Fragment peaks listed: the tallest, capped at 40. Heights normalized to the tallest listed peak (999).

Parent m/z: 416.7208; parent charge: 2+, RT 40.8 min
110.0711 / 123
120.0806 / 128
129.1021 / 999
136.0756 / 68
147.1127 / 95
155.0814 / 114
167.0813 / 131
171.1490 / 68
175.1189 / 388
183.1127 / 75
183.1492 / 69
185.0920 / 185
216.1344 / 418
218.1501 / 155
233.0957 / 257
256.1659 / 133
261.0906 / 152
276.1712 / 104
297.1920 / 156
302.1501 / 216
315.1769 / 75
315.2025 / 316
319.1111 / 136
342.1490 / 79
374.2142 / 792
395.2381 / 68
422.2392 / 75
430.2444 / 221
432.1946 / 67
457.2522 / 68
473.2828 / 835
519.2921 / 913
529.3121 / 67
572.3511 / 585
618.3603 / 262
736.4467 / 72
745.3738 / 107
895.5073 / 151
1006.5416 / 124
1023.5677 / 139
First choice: EMVVGAAR (confidence 0.98)
Modified residues: none | Calculated monoisotopic mass: 831.4273 Da | Error: -0.3 ppm | Measured neutral mass: 831.427 Da | Peptide ends: one end was not made by the enzyme | Residues whose order the peaks leave open: E1-M2, G5-A7
Ion assignments: 175.1189 is y1, 233.0957 is a2, 256.1659 is VVG internal, 261.0906 is b2, 342.1490 is b3-H2O, 374.2142 is y4, 473.2828 is y5, 572.3511 is y6

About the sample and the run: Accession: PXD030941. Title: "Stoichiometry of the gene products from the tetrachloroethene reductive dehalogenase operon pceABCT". Cleaved with trypsin. Data acquired on Orbitrap Exploris 480.